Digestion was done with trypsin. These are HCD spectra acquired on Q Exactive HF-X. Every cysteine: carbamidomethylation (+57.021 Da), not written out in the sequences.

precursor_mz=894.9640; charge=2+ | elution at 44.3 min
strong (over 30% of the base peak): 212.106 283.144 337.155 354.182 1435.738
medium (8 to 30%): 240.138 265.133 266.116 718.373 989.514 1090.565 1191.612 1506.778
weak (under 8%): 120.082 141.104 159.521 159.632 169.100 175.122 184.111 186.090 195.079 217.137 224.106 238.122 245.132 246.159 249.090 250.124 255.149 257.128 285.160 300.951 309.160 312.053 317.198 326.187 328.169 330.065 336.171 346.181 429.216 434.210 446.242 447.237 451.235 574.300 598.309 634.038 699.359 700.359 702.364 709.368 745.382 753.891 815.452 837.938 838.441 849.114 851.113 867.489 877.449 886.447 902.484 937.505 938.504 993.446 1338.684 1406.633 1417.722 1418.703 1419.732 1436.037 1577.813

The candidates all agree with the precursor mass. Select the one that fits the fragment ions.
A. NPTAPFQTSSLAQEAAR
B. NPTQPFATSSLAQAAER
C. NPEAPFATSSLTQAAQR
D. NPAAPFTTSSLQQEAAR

Final answer: D, NPAAPFTTSSLQQEAAR. The counts of b and y ions that match are 8 for A, 6 for B, 4 for C and 24 for D.

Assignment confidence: 99%
Peak annotations: 120.082 = imm F, 141.104 = internal PA-CO, 169.100 = internal PA, 175.122 = y1, 184.111 = a2, 195.079 = b2-NH3, 212.106 = b2, 217.137 = internal PF-CO, 240.138 = internal PAA, 245.132 = internal PF, 246.159 = y2, 255.149 = a3, 257.128 = internal QQ, 265.133 = b3-H2O, 266.116 = b3-NH3, 283.144 = b3, 317.198 = y3, 326.187 = a4, 328.169 = internal PFT-H2O, 336.171 = b4-H2O, 337.155 = b4-NH3, 346.181 = internal PFT, 354.182 = b4, 429.216 = y4-NH3, 434.210 = b5-NH3, 446.242 = y4, 451.235 = b5, 574.300 = y5, 598.309 = b6, 699.359 = b7, 702.364 = y6, 709.368 = y13-H2O(2+), 718.373 = y13(2+), 745.382 = y14-NH3(2+), 753.891 = y14(2+), 815.452 = y7, 837.938 = y16(2+), 838.441 = y16(2+)+i, 886.447 = p-NH3(2+), 902.484 = y8, 989.514 = y9, 1090.565 = y10, 1191.612 = y11, 1338.684 = y12, 1417.722 = y13-H2O, 1418.703 = y13-NH3, 1435.738 = y13, 1506.778 = y14, 1577.813 = y15